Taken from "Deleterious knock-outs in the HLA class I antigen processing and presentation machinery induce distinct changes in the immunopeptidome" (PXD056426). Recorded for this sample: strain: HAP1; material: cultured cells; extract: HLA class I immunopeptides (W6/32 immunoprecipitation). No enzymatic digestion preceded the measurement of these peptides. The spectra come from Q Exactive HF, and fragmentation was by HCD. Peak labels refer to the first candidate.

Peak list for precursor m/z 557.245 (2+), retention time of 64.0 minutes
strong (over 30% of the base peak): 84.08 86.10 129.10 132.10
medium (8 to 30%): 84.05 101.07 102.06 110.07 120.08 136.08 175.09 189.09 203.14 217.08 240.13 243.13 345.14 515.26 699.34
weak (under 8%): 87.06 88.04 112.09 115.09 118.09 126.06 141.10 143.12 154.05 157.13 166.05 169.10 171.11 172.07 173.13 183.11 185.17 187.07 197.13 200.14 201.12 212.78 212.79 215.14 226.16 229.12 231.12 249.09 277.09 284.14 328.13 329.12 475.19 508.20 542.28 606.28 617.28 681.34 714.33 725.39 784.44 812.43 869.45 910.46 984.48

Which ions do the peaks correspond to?
132.10 -> y1; 606.28 -> y5; 217.08 -> b2; 345.14 -> b3; 508.20 -> b4; 243.13 -> y2-H2O; 542.28 -> y5-CH4SO; 189.09 -> a2; 475.19 -> internal PTM[+15.9949]E; 84.05 -> imm E-H2O; 86.10 -> imm L/I; 101.07 -> imm Q; 102.06 -> imm E; 136.08 -> imm Y

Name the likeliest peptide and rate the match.
SEQYPTM[+15.9949]EL
How sure: highly likely
Other contenders: -

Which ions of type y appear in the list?
y1 and y5.

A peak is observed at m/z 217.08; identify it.
The signal at m/z 217.08 corresponds to b2, namely the first 2 residues (SE), charge 1+.

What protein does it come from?
Inactive phospholipase C-like protein 2 (PLCL2, Q9UPR0), residues 981 to 989.

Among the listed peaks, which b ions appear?
b2, b3 and b4.